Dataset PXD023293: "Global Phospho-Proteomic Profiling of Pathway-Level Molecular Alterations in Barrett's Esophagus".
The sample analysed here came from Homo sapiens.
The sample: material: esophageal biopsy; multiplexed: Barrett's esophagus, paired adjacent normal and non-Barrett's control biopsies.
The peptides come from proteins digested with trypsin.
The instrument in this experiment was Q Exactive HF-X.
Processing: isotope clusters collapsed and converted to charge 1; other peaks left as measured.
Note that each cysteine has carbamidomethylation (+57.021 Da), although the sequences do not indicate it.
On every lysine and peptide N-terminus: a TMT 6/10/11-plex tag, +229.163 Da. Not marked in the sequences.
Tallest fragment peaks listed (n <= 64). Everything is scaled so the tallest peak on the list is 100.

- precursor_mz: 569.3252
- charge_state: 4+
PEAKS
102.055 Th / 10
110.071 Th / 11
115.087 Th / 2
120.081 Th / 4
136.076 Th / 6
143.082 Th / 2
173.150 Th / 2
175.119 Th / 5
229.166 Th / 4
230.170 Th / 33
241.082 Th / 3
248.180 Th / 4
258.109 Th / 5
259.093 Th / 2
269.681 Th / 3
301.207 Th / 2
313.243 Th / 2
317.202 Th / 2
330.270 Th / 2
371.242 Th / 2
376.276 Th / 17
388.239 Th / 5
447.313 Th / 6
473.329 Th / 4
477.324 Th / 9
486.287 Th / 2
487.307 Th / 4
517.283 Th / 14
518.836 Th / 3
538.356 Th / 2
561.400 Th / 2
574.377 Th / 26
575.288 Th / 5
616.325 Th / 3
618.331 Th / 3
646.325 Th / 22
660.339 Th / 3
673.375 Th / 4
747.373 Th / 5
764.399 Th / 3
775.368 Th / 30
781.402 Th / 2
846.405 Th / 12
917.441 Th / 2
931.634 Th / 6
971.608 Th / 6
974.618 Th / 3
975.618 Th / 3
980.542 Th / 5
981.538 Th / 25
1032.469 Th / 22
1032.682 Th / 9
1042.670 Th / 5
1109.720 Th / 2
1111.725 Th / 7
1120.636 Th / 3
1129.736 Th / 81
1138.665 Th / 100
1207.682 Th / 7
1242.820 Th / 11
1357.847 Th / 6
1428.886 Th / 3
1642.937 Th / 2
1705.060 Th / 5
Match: SAEEEAADLPTKPTK (secure)
Modifications: only the fixed ones
Formula: C91[13C]12H171N20[15N]3O33
Mass error: -0.3 ppm
Intensity explained: 57%
Bond coverage: 14 of 14
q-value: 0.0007
Measured neutral mass: 2273.272 Da
Residues the ladder does not order: none
Ion assignments:
m/z 102.055: imm. E
m/z 115.087: int. AA-CO
m/z 143.082: int. AA
m/z 230.170: cleaved tag
m/z 241.082: int. EE-H2O
m/z 258.109: int. AAD
m/z 259.093: int. EE
m/z 317.202: b1
m/z 376.276: y1
m/z 388.239: b2
m/z 477.324: y2
m/z 517.283: b3
m/z 574.377: y3
m/z 618.331: a4
m/z 646.325: b4
m/z 747.373: a5
m/z 775.368: b5
m/z 846.405: b6
m/z 917.441: b7
m/z 931.634: y4
m/z 1032.469: b8
m/z 1032.682: y5
m/z 1111.725: y6-H2O
m/z 1129.736: y6
m/z 1242.820: y7
m/z 1357.847: y8
m/z 1428.886: y9